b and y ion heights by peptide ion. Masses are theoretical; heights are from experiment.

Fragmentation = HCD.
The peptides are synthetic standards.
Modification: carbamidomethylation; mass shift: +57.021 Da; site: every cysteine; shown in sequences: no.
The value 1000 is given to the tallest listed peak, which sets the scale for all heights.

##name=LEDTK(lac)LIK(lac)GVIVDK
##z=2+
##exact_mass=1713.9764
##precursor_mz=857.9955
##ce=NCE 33
peak	m/z (Th)	height	label
1	147.113	292	y1
2	243.134	404	b2
3	262.140	650	y2
4	358.161	251	b3
5	361.208	583	y3
6	443.250	36	b7++
7	459.209	124	b4
8	474.292	604	y4
9	573.361	99	y5
10	630.382	851	y6
11	659.325	301	b5
12	772.409	222	b6
13	830.498	1000	y7
14	885.493	53	b7
15	943.582	951	y8
16	1056.666	946	y9
17	1085.609	39	b8
18	1256.782	260	y10
19	1357.830	115	y11
20	1472.857	175	y12
21	1601.900	39	y13

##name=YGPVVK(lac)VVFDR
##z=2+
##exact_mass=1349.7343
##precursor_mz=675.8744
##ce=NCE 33
peak	m/z (Th)	height	label
1	175.119	352	y1
2	221.092	44	b2
3	290.146	41	y2
4	318.145	99	b3
5	417.213	83	b4
6	418.237	11	y6++
7	437.214	149	y3
8	467.771	31	y7++
9	516.282	50	b5
10	536.283	235	y4
11	565.832	211	y9++
12	594.343	25	y10++
13	635.351	442	y5
14	716.398	21	b6
15	835.467	902	y6
16	934.536	1000	y7
17	1033.604	261	y8
18	1130.657	126	y9
19	1187.678	102	y10

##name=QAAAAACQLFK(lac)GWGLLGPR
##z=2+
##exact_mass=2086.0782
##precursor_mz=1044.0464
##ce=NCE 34
peak	m/z (Th)	height	label
1	175.119	1000	y1
2	200.103	288	b2
3	271.140	268	b3
4	272.172	236	y2
5	329.193	254	y3
6	612.383	186	y6
7	738.359	193	b13++
8	855.484	374	y8
9	1055.600	243	y9
10	1202.668	411	y10
11	1315.752	374	y11

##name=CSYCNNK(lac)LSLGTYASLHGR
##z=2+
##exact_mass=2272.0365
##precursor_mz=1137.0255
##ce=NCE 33
peak	m/z (Th)	height	label
1	175.119	299	y1
2	232.140	419	y2
3	369.199	484	y3
4	482.283	151	y4
5	569.315	252	y5
6	640.353	245	y6
7	803.416	256	y7
8	904.464	165	y8
9	961.485	753	y9
10	1074.569	366	y10
11	1161.601	1000	y11
12	1274.685	485	y12
13	1474.801	86	y13
14	1588.844	122	y14

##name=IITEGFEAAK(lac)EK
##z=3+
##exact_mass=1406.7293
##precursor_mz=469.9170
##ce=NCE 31
peak	m/z (Th)	height	label
1	147.113	171	y1
2	227.175	297	b2
3	238.639	11	y3++
4	274.158	147	y4++
5	276.155	344	y2
6	309.676	152	y5++
7	328.223	60	b3
8	447.732	11	y7++
9	457.266	29	b4
10	476.271	624	y3
11	514.287	231	b5
12	547.309	780	y4
13	591.288	42	y10++
14	618.346	1000	y5
15	631.319	40	b11++
16	661.356	88	b6
17	747.388	308	y6
18	790.398	73	b7
19	861.435	25	b8
20	894.457	30	y7
21	932.472	3	b9
22	951.478	147	y8
23	1080.521	12	y9